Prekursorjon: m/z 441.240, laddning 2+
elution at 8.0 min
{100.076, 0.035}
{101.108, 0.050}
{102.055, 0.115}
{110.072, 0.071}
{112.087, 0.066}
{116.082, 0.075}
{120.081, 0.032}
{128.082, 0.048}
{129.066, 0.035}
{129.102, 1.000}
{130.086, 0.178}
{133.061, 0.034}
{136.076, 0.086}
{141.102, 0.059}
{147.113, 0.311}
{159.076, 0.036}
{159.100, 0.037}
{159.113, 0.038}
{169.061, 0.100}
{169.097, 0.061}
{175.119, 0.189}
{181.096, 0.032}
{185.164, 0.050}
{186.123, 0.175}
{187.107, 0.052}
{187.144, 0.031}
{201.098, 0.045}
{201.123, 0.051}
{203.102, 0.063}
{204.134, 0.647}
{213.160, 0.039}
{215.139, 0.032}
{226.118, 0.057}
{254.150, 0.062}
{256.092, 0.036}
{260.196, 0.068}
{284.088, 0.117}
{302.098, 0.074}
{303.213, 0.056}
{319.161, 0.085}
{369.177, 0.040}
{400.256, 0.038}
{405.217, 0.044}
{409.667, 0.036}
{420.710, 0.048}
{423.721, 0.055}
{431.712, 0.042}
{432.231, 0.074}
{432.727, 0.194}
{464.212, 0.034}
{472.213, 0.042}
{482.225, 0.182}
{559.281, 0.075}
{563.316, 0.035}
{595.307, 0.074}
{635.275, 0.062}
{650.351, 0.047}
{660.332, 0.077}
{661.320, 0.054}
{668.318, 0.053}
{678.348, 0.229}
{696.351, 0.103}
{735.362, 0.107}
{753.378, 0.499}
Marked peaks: {"129.10": "y1-H2O", "204.13": "y2", "753.38": "y7", "147.11": "y1", "678.35": "b6", "432.73": "prec-NH3 2+", "482.23": "y4", "130.09": "y1-NH3", "186.12": "b2", "735.36": "b7", "696.35": "y6", "136.08": "imm(Y)", "319.16": "y3", "660.33": "b6-H2O", "432.23": "prec-H2O 2+", "595.31": "y5", "169.10": "b2-NH3", "661.32": "b6-NH3", "187.11": "y2-NH3", "101.11": "a1", "650.35": "a6", "400.26": "b4", "159.08": "int GT", "563.32": "b5", "464.21": "y4-H2O", "215.14": "int TI", "187.14": "int TI-CO"}
Rank 1: KGTIYDGK
Reliability: confident
Chemical formula: C39H64N10O13
Calculated monoisotopic mass: 880.4654 Da
Intensity explained: 67%
Bonds covered: 7 of 7
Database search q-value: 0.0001
Protein: Anaphase-promoting complex subunit 4 WD40 domain-containing protein (AXG93_4448s1090, A0A176VCS9)
Position in protein: 245-252
Protein's organism: Marchantia polymorpha
Order not shown by the fragments: none

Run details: Source species: Marchantia polymorpha. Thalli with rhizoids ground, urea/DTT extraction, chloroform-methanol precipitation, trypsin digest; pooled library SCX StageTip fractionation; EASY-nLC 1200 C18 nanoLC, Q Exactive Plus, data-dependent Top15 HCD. The sample: run type: fraction series; material: thallus with rhizoids; pooled conditions: Tak-1, Tak-2, Mpfer-1, Mpmri-1; extract: strong cation exchange fractionation; fraction: SCX fraction 7. Digestion: trypsin. Spectra from Q Exactive Plus, fragmentation method HCD.